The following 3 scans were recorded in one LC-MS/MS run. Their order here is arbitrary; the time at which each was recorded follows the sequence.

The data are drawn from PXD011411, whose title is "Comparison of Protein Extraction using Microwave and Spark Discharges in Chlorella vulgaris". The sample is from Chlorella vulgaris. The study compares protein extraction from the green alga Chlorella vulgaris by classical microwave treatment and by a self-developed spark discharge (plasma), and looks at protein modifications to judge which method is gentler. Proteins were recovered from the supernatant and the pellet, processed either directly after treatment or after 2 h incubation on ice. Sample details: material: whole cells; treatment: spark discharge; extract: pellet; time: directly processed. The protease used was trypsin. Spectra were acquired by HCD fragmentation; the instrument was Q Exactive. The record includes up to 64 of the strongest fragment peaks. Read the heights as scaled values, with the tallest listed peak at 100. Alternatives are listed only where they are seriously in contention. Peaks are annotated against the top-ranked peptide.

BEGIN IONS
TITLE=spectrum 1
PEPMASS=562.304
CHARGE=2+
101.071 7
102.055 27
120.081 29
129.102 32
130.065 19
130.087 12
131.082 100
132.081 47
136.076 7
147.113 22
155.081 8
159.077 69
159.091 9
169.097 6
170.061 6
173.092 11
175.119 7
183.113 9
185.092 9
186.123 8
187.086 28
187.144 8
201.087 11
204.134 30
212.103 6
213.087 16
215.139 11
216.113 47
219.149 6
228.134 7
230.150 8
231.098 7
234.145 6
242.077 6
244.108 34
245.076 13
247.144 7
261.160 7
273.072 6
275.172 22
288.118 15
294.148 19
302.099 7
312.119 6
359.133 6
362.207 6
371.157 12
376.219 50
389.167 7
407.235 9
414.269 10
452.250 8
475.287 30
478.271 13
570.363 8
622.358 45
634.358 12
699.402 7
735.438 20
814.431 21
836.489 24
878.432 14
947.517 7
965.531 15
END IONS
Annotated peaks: 147.113 -> y1; 204.134 -> y2; 275.172 -> y3; 376.219 -> y4; 475.287 -> y5; 622.358 -> y6; 735.438 -> y7; 836.489 -> y8; 965.531 -> y9; 159.077 -> b2; 288.118 -> b3; 389.167 -> b4; 129.102 -> y1-H2O; 130.087 -> y1-NH3; 186.123 -> y2-H2O; 947.517 -> y9-H2O; 371.157 -> b4-H2O; 131.082 -> a2; 155.081 -> TA-H2O internal; 173.092 -> TA internal; 187.144 -> TL-CO internal; 201.087 -> AE internal; 213.087 -> ET-H2O internal; 215.139 -> TL internal; 219.149 -> FV-CO internal; 231.098 -> ET internal; 247.144 -> FV internal; 261.160 -> LF internal; 362.207 -> TLF internal; 102.055 -> imm E; 120.081 -> imm F
Peptide call: SAETLFVTAGK 99%
Eluted at 64.7 min

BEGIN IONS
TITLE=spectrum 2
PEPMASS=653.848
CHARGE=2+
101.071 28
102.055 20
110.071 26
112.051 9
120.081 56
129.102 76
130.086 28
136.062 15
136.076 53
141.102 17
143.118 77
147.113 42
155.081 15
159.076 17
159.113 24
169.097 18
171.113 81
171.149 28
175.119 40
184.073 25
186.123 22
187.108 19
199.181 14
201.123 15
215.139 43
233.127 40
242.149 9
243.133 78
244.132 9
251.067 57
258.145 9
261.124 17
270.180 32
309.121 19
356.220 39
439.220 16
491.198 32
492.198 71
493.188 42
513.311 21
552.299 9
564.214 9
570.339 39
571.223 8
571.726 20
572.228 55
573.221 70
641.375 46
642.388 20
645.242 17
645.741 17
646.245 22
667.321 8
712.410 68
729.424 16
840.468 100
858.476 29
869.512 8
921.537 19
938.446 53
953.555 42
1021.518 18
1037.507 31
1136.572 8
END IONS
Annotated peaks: 147.113 -> y1; 439.220 -> y3; 552.299 -> y4; 667.321 -> y5; 938.446 -> y8; 1037.507 -> y9; 1136.572 -> y10; 171.113 -> b2; 270.180 -> b3; 129.102 -> y1-H2O; 130.086 -> y1-NH3; 258.145 -> y2-H2O; 143.118 -> a2; 102.055 -> imm E; 136.076 -> imm Y
Peptide call: AVVVGDVDLYEK 99%
Eluted at 80.7 min

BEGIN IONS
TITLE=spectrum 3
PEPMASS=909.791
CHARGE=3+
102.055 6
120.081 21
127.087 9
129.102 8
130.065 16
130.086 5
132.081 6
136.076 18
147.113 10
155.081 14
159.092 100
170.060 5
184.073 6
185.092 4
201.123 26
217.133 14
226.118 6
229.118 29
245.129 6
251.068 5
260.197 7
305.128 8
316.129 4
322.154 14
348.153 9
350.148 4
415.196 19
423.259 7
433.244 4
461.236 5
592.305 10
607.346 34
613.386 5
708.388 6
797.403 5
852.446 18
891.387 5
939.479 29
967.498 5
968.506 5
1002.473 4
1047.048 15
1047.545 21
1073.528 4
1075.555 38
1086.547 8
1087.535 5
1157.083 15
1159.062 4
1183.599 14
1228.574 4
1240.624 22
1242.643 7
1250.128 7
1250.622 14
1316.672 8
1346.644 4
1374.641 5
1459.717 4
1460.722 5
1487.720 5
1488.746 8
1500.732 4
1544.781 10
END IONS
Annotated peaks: 147.113 -> y1; 260.197 -> y2; 423.259 -> y3; 607.346 -> y5; 708.388 -> y6; 852.446 -> y8; 939.479 -> y9; 1086.547 -> y10; 1183.599 -> y11; 592.305 -> y11^2; 1240.624 -> y12; 1047.048 -> y19^2; 1075.555 -> y20^2; 1157.083 -> y21^2; 1250.128 -> y22^2; 229.118 -> b2; 415.196 -> b3; 1002.473 -> b8; 1374.641 -> b11; 1544.781 -> b13; 129.102 -> y1-H2O; 130.086 -> y1-NH3; 461.236 -> y9-H2O^2; 201.123 -> a2; 127.087 -> GP-CO internal; 155.081 -> GP internal; 185.092 -> PS internal; 217.133 -> PF-CO internal; 226.118 -> PQ internal; 245.129 -> PF internal; 316.129 -> EW internal; 322.154 -> WY-CO internal; 348.153 -> PSY internal; 350.148 -> WY internal; 102.055 -> imm E; 120.081 -> imm F; 136.076 -> imm Y; 159.092 -> imm W; 1047.545 -> y19^2 iso1; 1250.622 -> y22^2 iso1
Peptide call: VEWYGPNRPQFLGPFSGSTPSYLK 99%
Eluted at 145.3 min